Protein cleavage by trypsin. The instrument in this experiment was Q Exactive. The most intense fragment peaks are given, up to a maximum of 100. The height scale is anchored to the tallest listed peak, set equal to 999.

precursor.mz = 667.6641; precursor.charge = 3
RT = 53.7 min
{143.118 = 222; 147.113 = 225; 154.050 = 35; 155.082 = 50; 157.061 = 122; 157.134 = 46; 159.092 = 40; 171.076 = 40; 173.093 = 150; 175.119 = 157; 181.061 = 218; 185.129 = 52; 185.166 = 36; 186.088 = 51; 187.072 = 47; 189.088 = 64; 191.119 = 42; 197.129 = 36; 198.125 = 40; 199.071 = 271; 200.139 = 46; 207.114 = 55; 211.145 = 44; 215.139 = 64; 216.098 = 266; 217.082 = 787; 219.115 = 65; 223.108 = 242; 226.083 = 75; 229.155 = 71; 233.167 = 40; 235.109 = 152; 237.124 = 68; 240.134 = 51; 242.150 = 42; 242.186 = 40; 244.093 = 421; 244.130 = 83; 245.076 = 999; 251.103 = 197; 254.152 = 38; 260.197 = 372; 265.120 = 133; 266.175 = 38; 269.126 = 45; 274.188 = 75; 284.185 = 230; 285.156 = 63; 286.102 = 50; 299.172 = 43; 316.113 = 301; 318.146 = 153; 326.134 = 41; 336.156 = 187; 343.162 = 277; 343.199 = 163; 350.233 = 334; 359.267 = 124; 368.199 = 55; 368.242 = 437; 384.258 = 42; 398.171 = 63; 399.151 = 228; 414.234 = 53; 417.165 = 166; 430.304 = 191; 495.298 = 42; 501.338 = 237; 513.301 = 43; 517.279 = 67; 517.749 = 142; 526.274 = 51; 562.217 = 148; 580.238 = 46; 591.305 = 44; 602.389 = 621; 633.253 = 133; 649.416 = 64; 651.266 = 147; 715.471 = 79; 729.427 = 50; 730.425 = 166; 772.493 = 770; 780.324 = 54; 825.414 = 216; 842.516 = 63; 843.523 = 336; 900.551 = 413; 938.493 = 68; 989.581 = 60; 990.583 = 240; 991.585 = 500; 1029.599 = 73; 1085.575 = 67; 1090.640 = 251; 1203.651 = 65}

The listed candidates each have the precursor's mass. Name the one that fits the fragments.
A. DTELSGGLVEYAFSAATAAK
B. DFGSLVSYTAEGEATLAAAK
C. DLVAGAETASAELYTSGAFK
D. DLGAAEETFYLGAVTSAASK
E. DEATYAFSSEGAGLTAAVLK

The answer is DEATYAFSSEGAGLTAAVLK, option E. Matches (b and y ions) = 2 for A, 1 for B, 1 for C, 1 for D and 16 for E.

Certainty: 99%
Ion assignments:
147.113 → y1
155.082 → int(AT-H2O)
173.093 → int(AT)
186.088 → int(GAG)
187.072 → int(EG)
191.119 → int(AF-CO)
197.129 → int(LT-H2O)
207.114 → int(YA-CO)
215.139 → int(LT)
217.082 → a2
219.115 → int(AF)
235.109 → int(YA)
237.124 → int(TY-CO)
242.150 → int(AGL)
242.186 → y2-H2O
244.130 → int(TAA)
245.076 → b2
260.197 → y2
265.120 → int(TY)
299.172 → int(GAGL)
316.113 → b3
318.146 → int(ATY-H2O)
336.156 → int(ATY)
343.199 → int(AGLT)
359.267 → y3
399.151 → b4-H2O
417.165 → b4
430.304 → y4
501.338 → y5
562.217 → b5-H2O
602.389 → y6
633.253 → b6-H2O
651.266 → b6
715.471 → y7
772.493 → y8
780.324 → b7-H2O
843.523 → y9
900.551 → y10
1029.599 → y11
1203.651 → y13